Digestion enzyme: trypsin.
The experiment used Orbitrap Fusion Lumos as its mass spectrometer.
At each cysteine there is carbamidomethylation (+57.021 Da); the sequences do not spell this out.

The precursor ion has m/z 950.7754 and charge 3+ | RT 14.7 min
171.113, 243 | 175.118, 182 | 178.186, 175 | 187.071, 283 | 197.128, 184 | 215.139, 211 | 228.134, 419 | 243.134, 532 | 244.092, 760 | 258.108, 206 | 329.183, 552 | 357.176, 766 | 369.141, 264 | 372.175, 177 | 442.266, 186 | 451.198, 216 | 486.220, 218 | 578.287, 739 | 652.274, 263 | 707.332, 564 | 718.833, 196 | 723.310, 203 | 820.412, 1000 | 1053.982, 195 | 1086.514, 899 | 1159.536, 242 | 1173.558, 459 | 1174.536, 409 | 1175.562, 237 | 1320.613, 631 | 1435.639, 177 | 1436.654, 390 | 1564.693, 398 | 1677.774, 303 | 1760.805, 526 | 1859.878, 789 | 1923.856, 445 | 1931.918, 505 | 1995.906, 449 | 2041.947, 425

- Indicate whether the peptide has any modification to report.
  Yes, report oxidation on M11.

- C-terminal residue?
  That is arginine (R).

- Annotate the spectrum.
  y1 175.118
y5 578.287
y6 707.332
y7 820.412
y9 1086.514
y11 1320.613
y12 1435.639
y13 1564.693
y16 1923.856
b2 171.113
b3 228.134
b4 357.176
b15 1677.774
y15-CH4SO 1760.805
y16-CH4SO 1859.878
a4 329.183
internal GE 187.071
internal EL-CO 215.139
internal EL 243.134
internal GGE 244.092
internal EQ 258.108
internal ELE 372.175

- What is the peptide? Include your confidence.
  1. IGGELEEQAVM[Oxidation]LEDFSHELESTQSR: 0.99

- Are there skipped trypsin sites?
  Zero missed sites.

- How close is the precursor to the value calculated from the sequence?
  Theoretical m/z 950.7748; mass error +0.6 ppm.

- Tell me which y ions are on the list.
  y1, y5, y6, y7, y9, y11, y12, y13 and y16.

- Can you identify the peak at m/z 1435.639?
  The identity of the m/z 1435.639 peak is y12: the last 12 residues (DFSHELESTQSR), charge 1+.